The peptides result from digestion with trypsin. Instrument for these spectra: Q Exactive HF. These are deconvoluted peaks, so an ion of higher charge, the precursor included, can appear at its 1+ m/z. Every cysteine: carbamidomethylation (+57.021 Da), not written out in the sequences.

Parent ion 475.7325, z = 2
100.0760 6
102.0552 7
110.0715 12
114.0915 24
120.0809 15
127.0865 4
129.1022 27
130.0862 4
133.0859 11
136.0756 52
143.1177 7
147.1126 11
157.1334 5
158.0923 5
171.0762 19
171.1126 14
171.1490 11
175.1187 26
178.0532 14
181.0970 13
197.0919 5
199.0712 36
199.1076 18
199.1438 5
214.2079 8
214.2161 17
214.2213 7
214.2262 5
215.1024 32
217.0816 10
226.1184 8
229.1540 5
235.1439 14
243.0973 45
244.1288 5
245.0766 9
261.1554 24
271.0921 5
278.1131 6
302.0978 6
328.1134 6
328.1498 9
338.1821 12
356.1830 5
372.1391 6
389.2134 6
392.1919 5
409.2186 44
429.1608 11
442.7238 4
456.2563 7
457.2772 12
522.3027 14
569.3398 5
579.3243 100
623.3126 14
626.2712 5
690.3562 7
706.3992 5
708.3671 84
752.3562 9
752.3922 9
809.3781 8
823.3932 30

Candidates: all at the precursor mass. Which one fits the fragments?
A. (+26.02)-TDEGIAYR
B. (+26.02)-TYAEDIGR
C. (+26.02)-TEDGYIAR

Chosen: A ((+26.02)-TDEGIAYR). The b and y ion matches total 10 for A, 2 for B and 6 for C.

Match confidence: strong
Annotation: a1 = 100.08, E immonium = 102.06, Y immonium = 136.08, int GI-CO = 143.12, y1-NH3 = 158.09, int GI = 171.11, y1 = 175.12, a2 = 215.10, int DE-CO = 217.08, b2 = 243.10, int DE = 245.08, int DEG = 302.10, y2 = 338.18, b3 = 372.14, y3-NH3 = 392.19, y3 = 409.22, b4 = 429.16, y4 = 522.30, y5 = 579.32, y6-H2O = 690.36, y6 = 708.37, y7 = 823.39